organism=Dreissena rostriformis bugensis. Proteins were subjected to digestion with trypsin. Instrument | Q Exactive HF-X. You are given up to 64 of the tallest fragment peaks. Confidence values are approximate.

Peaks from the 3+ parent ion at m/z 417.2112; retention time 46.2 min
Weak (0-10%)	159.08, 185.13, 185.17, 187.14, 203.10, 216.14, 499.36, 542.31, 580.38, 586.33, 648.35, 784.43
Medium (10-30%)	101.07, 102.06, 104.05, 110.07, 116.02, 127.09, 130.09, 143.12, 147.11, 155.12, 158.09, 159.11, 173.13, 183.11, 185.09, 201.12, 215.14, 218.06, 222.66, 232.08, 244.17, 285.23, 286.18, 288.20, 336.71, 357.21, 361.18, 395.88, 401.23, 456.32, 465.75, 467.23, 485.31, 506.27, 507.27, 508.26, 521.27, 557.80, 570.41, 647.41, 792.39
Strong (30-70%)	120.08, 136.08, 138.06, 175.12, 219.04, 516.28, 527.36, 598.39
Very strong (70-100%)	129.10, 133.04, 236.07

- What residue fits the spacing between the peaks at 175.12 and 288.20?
  Difference 113.08, in line with leucine or isoleucine (L/I) (residue mass 113.08).

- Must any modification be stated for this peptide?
  Yes, this peptide has oxidation on M2.

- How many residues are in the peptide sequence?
  Length: 10 residues.

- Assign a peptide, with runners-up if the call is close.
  {"AM(+15.99)TEEIDRLR": 0.99}

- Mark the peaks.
  102.06 (immonium E) | 104.05 (immonium M) | 158.09 (y1-NH3) | 175.12 (y1) | 222.66 (y3²⁺) | 288.20 (y2) | 336.71 (y5²⁺) | 395.88 (parent-CH4SO³⁺) | 401.23 (y6²⁺) | 465.75 (y7²⁺) | 507.27 (y8-H2O²⁺) | 516.28 (y8²⁺) | 542.31 (y4-NH3) | 784.43 (y6-NH3)